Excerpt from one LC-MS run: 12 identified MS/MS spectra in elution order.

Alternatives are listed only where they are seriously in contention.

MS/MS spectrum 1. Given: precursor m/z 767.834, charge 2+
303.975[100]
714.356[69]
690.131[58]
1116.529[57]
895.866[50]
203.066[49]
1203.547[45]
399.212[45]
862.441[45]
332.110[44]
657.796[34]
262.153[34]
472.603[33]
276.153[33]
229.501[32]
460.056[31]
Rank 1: SDESDSSLSEVHSR (prob. 0.90)
Calculated mass: 1533.6543 Da | Explained intensity: 50% | Measured neutral mass: 1533.653 Da
Annotation:
| m/z | ion |
|---|---|
| 203.066 | b2 |
| 262.153 | y2 |
| 332.110 | b3 |
| 399.212 | y3 |
| 657.796 | y12-H2O++ |
| 714.356 | y6 |
| 1116.529 | y10 |
| 1203.547 | y11 |

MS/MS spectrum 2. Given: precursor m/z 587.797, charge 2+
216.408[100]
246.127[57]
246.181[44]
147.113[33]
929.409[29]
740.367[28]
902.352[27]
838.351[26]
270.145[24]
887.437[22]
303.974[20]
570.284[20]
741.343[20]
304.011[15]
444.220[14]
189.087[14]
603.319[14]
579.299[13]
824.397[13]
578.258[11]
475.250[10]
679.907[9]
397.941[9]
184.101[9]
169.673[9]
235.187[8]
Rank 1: STVFHQNDVK (prob. 0.99)
Calculated mass: 1173.5778 Da | Explained intensity: 37% | Measured neutral mass: 1173.579 Da
Annotation:
| m/z | ion |
|---|---|
| 147.113 | y1 |
| 189.087 | b2 |
| 246.181 | y2 |
| 270.145 | b3-H2O |
| 444.220 | y7++ |
| 475.250 | y4 |
| 740.367 | y6 |
| 887.437 | y7 |
| 929.409 | b8 |

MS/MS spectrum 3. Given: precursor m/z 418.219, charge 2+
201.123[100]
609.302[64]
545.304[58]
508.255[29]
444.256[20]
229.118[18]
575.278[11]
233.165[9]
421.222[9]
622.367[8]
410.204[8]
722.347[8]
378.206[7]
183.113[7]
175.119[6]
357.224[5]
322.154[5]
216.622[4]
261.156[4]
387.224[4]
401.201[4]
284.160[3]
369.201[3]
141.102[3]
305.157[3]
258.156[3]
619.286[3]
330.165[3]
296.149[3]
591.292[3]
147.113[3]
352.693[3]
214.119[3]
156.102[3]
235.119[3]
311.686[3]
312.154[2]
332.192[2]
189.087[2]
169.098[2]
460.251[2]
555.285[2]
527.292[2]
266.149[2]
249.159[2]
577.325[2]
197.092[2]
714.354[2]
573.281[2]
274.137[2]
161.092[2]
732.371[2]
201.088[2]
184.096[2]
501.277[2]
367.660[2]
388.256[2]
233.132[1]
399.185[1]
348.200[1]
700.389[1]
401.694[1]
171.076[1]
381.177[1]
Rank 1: LFDQANK (prob. 0.90)
Calculated mass: 834.4236 Da | Explained intensity: 8% | Measured neutral mass: 834.423 Da
Annotation:
| m/z | ion |
|---|---|
| 147.113 | y1 |
| 233.165 | a2 |
| 261.156 | b2 |
| 332.192 | y3 |
| 460.251 | y4 |
| 575.278 | b5 |
| 722.347 | y6 |

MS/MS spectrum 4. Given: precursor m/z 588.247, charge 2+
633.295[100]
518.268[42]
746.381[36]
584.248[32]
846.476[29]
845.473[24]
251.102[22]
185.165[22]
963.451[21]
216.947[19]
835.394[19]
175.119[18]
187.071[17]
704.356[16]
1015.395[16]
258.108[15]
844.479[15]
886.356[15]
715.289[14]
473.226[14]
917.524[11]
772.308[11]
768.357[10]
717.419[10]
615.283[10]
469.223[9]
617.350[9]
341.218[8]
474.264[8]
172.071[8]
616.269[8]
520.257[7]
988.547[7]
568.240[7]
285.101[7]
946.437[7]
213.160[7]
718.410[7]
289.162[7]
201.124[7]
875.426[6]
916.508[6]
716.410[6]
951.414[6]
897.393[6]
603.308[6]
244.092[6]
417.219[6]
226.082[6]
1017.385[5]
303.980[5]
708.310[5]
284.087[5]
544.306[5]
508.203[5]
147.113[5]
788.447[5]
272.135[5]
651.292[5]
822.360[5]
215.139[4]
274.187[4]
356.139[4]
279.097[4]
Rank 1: DYESLDYDR (prob. 0.90)
Calculated mass: 1174.4778 Da | Explained intensity: 11% | Measured neutral mass: 1174.479 Da
Annotation:
| m/z | ion |
|---|---|
| 175.119 | y1 |
| 251.102 | a2 |
| 272.135 | y2-H2O |
| 279.097 | b2 |
| 568.240 | y4 |
| 768.357 | y6 |
| 886.356 | b7 |
| 897.393 | y7 |

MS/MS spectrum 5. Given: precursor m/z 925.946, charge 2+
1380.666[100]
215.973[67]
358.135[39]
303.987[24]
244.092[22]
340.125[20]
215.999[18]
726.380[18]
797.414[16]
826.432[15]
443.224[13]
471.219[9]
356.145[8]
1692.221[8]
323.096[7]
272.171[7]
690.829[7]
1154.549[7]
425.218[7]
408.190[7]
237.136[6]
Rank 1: ENNIPEEVEAPEVEPR (prob. 0.90)
Calculated mass: 1849.8694 Da | Explained intensity: 61% | Measured neutral mass: 1849.877 Da
Annotation:
| m/z | ion |
|---|---|
| 244.092 | b2 |
| 272.171 | y2 |
| 340.125 | b3-H2O |
| 356.145 | internal PEE |
| 358.135 | b3 |
| 443.224 | a4 |
| 471.219 | b4 |
| 690.829 | y12++ |
| 726.380 | y6 |
| 797.414 | y7 |
| 1380.666 | y12 |

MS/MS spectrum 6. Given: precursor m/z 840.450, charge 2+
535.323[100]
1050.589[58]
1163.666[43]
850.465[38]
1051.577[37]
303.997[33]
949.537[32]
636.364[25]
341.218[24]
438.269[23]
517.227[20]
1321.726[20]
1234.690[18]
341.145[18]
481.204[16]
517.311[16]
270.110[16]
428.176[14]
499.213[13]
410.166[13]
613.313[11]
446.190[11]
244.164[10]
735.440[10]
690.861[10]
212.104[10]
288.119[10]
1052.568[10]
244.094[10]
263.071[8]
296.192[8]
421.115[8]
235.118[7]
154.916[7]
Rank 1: ADTASALTVDVTPPPPK (prob. 0.99)
Calculated mass: 1678.8778 Da | Explained intensity: 71% | Measured neutral mass: 1678.885 Da
Annotation:
| m/z | ion |
|---|---|
| 244.164 | y2 |
| 270.110 | b3-H2O |
| 288.119 | b3 |
| 341.145 | b4-H2O |
| 341.218 | y3 |
| 428.176 | b5-H2O |
| 438.269 | y4 |
| 446.190 | b5 |
| 499.213 | b6-H2O |
| 517.227 | b6 |
| 535.323 | y5 |
| 636.364 | y6 |
| 735.440 | y7 |
| 850.465 | y8 |
| 949.537 | y9 |
| 1050.589 | y10 |
| 1163.666 | y11 |
| 1234.690 | y12 |
| 1321.726 | y13 |

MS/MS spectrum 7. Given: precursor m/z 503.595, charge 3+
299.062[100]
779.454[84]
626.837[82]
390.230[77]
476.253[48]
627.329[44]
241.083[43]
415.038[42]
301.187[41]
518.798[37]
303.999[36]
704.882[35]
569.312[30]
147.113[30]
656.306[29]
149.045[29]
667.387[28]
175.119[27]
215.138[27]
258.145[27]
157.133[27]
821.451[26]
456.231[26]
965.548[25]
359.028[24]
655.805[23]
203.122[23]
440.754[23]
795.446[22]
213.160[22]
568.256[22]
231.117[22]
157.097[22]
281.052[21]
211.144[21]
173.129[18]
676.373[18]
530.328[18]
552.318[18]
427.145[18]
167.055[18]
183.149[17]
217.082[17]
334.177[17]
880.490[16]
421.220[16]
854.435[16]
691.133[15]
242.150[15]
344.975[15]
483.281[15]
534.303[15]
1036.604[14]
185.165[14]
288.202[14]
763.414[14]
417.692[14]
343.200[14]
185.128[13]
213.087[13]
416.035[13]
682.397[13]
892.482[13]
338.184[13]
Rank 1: EEEGALTPLLSHGR (prob. 0.90)
Calculated mass: 1507.7631 Da | Explained intensity: 24% | Measured neutral mass: 1507.763 Da
Annotation:
| m/z | ion |
|---|---|
| 175.119 | y1 |
| 241.083 | b2-H2O |
| 242.150 | internal GAL |
| 338.184 | internal LSH |
| 390.230 | y7++ |
| 427.145 | b4-H2O |
| 440.754 | y8++ |
| 456.231 | y4 |
| 552.318 | y11-H2O++ |
| 569.312 | y5 |
| 682.397 | y6 |
| 779.454 | y7 |
| 880.490 | y8 |
Probably co-isolated: VGVSEAGLQHEILR, 3+, precursor 503.28. Ions: b2 157.097, y2 288.202, b4 343.200, y4 530.328, y5 667.387, y6 795.446, y8 965.548

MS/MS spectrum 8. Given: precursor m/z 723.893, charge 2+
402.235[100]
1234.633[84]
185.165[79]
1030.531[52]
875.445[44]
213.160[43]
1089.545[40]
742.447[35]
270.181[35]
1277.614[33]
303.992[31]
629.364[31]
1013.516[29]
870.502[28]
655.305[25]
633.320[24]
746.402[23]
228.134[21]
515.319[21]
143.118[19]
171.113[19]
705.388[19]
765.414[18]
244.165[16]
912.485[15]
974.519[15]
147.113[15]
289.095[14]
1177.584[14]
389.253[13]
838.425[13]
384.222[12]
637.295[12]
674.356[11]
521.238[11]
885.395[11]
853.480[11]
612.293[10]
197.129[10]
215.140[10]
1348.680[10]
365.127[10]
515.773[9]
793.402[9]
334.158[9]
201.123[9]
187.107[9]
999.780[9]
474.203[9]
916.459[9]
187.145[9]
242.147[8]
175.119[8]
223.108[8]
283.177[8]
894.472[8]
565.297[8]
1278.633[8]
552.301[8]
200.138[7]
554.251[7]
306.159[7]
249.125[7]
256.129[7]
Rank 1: VLGFC(cam)QLNLPSAK (prob. 0.99)
Calculated mass: 1445.7701 Da | Explained intensity: 52% | Measured neutral mass: 1445.771 Da
Annotation:
| m/z | ion |
|---|---|
| 147.113 | y1 |
| 185.165 | a2 |
| 200.138 | y2-H2O |
| 201.123 | y2-NH3 |
| 213.160 | b2 |
| 256.129 | internal PSA |
| 270.181 | b3 |
| 289.095 | internal C(cam)Q |
| 365.127 | internal GFC(cam) |
| 384.222 | y4-H2O |
| 402.235 | y4 |
| 515.319 | y5 |
| 515.773 | y9++ |
| 629.364 | y6 |
| 674.356 | y12++ |
| 742.447 | y7 |
| 853.480 | y8-NH3 |
| 870.502 | y8 |
| 1013.516 | y9-NH3 |
| 1030.531 | y9 |
| 1177.584 | y10 |
| 1234.633 | y11 |
Probably co-isolated: VAGMDVELTVEER, 2+, precursor 724.36. Ions: b2 171.113, y1 175.119, b3 228.134, b5 474.203, y5 633.320, y6 746.402, y7 875.445, y8 974.519, y9 1089.545

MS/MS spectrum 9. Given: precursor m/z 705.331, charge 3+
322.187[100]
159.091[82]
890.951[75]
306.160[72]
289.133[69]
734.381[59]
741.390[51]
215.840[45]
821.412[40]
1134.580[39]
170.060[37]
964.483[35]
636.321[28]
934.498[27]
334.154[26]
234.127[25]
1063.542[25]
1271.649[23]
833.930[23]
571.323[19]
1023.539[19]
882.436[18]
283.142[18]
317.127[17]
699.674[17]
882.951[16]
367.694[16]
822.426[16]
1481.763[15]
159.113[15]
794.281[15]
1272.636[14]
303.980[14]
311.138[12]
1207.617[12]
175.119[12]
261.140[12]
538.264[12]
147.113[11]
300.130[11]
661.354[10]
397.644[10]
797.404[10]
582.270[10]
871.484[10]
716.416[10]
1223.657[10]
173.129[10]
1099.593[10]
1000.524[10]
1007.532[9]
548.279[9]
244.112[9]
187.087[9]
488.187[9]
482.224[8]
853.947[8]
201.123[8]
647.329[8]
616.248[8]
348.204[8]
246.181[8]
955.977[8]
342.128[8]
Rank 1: DM(ox)M(ox)QQQLAEYQELLDVK (prob. 0.90)
Calculated mass: 2112.9708 Da | Explained intensity: 5% | Measured neutral mass: 2112.971 Da
Annotation:
| m/z | ion |
|---|---|
| 147.113 | y1 |
| 246.181 | y2 |
| 716.416 | y6 |
| 794.281 | b6 |
| 1007.532 | y8 |
| 1207.617 | y10 |
Probably co-isolated: WFNGQPIHAELSPVTDFR, 3+, precursor 705.35. Ions: y1 175.119, y2 322.187, b2 334.154, y4 538.264, y6 734.381, y7 821.412, y8 934.498, y9 1063.542, y10 1134.580, y13 1481.763

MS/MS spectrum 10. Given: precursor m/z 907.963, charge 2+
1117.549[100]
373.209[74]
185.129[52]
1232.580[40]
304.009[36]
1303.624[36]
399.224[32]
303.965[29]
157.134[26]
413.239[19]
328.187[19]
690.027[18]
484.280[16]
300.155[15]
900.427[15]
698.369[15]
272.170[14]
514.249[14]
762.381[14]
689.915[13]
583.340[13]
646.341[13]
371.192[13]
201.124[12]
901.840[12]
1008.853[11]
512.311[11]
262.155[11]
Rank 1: ALVDLADPSTWSSVPEK (prob. 0.90)
Calculated mass: 1813.9098 Da | Explained intensity: 66% | Measured neutral mass: 1813.911 Da
Annotation:
| m/z | ion |
|---|---|
| 157.134 | a2 |
| 185.129 | b2 |
| 300.155 | internal DLA |
| 328.187 | internal LVD |
| 371.192 | internal SSVP |
| 373.209 | y3 |
| 399.224 | b4 |
| 512.311 | b5 |
| 583.340 | b6 |
| 646.341 | y6 |
| 698.369 | b7 |
| 1117.549 | y10 |
| 1232.580 | y11 |
| 1303.624 | y12 |

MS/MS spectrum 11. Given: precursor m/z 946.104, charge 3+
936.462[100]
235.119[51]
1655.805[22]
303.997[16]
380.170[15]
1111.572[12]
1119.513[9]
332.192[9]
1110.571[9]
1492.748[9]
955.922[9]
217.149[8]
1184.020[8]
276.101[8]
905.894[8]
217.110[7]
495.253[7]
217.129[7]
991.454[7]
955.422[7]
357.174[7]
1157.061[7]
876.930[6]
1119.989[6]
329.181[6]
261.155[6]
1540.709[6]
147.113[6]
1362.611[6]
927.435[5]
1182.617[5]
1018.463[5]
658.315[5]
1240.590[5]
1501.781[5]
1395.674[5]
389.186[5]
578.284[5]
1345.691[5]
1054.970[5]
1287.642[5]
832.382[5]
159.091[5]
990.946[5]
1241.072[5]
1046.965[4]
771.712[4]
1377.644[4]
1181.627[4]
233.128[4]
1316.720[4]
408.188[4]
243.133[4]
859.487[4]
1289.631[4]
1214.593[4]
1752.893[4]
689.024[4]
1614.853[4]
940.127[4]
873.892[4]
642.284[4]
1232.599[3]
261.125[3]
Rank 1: IGGELEEQAVM(ox)LDDFSHELESTQSR (prob. 0.90)
Calculated mass: 2835.2869 Da | Explained intensity: 16% | Measured neutral mass: 2835.290 Da
Annotation:
| m/z | ion |
|---|---|
| 329.181 | a4 |
| 357.174 | b4 |
| 578.284 | y5 |
| 832.382 | y14++ |
| 873.892 | y15-CH4SO++ |
| 905.894 | y15++ |
| 927.435 | b9 |
| 955.422 | y16++ |
| 955.922 | y16++ isotope |
| 990.946 | y17++ |
| 991.454 | y17++ isotope |
| 1054.970 | y18++ |
| 1119.513 | y19++ |
| 1184.020 | y20++ |
Probably co-isolated: HPYFYAPELLYYANK, 2+, precursor 944.97. Ions: y1 147.113, b2 235.119, y2 261.155, y3 332.192, y4 495.253, y5 658.315, y9 1110.571

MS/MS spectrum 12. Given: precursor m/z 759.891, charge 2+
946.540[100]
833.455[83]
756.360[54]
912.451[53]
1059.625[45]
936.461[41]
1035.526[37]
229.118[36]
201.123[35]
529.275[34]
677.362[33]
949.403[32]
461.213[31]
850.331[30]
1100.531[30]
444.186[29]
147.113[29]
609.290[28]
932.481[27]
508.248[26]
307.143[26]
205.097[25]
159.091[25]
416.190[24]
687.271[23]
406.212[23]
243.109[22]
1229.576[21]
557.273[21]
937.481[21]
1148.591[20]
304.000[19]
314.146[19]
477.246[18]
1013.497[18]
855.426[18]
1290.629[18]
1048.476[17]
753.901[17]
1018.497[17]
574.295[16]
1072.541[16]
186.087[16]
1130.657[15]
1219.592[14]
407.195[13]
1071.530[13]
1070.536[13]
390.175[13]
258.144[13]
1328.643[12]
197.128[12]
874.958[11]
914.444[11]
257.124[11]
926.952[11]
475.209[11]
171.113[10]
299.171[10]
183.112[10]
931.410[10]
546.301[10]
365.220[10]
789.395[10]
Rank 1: GGQQLVFNFYAFK (prob. 0.90)
Calculated mass: 1517.7667 Da | Explained intensity: 11% | Measured neutral mass: 1517.767 Da
Annotation:
| m/z | ion |
|---|---|
| 147.113 | y1 |
| 243.109 | b3 |
| 365.220 | y3 |
| 789.395 | y6 |
| 936.461 | y7 |
| 1018.497 | y8-NH3 |
| 1035.526 | y8 |
Probably co-isolated: FGANAILGVSLAVC(cam)K, 2+, precursor 760.42. Ions: b2 205.097, y2 307.143, b4 390.175, y3 406.212, b5 461.213, y4 477.246, b6 574.295, y6 677.362, y8 833.455, y9 946.540, y10 1059.625, y11 1130.657

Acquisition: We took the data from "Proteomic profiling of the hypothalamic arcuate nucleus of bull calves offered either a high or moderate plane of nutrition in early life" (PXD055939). Source species: Bos taurus. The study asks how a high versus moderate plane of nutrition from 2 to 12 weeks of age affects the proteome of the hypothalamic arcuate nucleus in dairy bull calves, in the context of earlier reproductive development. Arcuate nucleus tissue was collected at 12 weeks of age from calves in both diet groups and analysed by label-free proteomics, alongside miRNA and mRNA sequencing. Proteins were digested with trypsin. Fragmentation by HCD; spectra measured on Q Exactive HF.